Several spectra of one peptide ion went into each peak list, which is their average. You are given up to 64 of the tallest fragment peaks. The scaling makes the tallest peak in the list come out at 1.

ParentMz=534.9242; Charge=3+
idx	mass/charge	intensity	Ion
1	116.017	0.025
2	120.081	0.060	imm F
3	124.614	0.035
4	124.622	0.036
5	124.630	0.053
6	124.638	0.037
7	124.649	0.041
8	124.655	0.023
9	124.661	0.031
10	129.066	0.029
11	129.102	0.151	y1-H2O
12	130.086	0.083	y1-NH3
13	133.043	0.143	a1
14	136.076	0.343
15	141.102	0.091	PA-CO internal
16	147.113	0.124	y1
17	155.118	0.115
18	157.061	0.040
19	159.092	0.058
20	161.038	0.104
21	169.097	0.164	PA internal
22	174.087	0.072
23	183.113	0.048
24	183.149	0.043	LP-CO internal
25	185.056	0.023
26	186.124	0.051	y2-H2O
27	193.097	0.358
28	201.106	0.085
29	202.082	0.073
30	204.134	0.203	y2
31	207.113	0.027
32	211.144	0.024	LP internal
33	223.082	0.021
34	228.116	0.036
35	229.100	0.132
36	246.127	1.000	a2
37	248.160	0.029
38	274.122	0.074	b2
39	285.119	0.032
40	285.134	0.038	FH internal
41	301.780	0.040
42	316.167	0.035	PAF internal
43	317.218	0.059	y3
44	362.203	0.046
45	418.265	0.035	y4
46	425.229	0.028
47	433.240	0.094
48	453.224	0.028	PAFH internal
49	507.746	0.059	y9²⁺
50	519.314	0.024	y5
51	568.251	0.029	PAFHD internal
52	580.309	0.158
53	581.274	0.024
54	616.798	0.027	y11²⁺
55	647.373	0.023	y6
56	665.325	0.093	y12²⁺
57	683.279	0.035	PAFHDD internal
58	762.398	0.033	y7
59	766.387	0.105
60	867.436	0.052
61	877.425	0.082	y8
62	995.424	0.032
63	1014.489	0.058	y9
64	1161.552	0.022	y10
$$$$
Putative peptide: C[+57.0215]LPAFHDDQTTLGK (99%)
Modifications: carbamidomethylation on C1 | Molecular formula: C69H107N19O23S | Monoisotopic mass: 1601.7508 Da | Matched intensity: 54% | Cleavages seen: 12 of 13

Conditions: Species sampled: Escherichia coli. The fragmentation method was HCD.